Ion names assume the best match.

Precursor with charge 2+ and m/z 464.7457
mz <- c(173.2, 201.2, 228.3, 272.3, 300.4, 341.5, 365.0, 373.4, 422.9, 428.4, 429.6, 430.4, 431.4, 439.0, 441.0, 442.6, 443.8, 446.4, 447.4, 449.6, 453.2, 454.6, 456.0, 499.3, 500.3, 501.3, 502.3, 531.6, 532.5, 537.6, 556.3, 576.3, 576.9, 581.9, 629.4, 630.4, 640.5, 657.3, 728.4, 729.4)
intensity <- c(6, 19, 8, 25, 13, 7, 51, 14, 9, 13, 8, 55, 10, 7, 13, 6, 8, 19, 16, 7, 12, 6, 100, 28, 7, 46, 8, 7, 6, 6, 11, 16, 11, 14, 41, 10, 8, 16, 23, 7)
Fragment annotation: {"a2": 173.2, "b2": 201.2, "y2 or a3": 272.3, "b3": 300.4, "y7(2+)": 365.0, "y3": 373.4, "b4": 428.4, "y4": 430.4, "y4 iso1": 431.4, "precursor-H2O(2+)": 456.0, "b5": 499.3, "b5 iso1": 500.3, "y5": 501.3, "y5 iso1": 502.3, "b6": 556.3, "y6": 629.4, "y6 iso1": 630.4, "b7-NH3": 640.5, "b7": 657.3, "y7": 728.4, "y7 iso1": 729.4}
Proposed peptides:
* AEVQAGTPR: 99%
Formula: C38H65N13O14
Calculated mass: 927.4774 Da
Neutral mass: 927.477 Da

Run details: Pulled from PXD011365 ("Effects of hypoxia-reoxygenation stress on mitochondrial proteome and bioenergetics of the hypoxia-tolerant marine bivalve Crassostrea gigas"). Sample species: Magallana gigas. Sample details: material: gill mitochondria; extract: phosphoprotein-enriched mitochondrial proteins. Protein cleavage by trypsin. Fragment masses are of low resolution, good to about 0.5 m/z.